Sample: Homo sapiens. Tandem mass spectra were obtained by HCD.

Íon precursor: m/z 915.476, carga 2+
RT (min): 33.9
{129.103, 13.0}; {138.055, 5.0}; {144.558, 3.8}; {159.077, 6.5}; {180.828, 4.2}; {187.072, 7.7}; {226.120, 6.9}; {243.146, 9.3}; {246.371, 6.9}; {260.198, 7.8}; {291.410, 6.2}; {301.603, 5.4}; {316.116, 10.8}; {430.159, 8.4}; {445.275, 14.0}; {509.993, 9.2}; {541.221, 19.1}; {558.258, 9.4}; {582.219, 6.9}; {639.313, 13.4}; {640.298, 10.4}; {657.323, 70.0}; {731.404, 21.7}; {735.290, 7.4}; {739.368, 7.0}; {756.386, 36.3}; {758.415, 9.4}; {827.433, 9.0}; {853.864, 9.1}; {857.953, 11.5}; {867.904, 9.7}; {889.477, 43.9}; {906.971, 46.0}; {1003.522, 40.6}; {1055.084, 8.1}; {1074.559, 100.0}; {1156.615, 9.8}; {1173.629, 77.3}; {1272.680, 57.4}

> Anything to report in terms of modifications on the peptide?
Nope.

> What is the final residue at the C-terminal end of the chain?
K, that is, lysine.

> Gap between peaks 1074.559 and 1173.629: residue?
Observed difference: 99.070. Matching residue: valine (V). Residue mass: 99.068.

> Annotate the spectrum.
260.198,y2+ +LK
445.275,y4+ +GQ
731.404,y7+ +GTQ
889.477,y9+ +GT
1003.522,y10+ +N
1074.559,y11+ +A
1173.629,y12+ +V
857.953,y17++
187.072,b2+ +DA
316.116,b3+ +E
430.159,b4+ +N
558.258,b5+ +K
657.323,b6+ +V
756.386,b7+ +V
827.433,b8+ +A
129.103,y1-H2O+
541.221,b5-NH3+
639.313,b6-H2O+
640.298,b6-NH3+
739.368,b7-NH3+
159.077,a2+
906.971,precursor-NH3++
243.146,internal NK

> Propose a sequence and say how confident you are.
DAENKVVANGTGTQGQLK
Assignment confidence: 0.99
Alternative assignments: nothing close

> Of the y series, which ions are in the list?
y2, y4, y7, y9, y10, y11, y12 and y17.

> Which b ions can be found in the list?
b2, b3, b4, b5, b6, b7 and b8.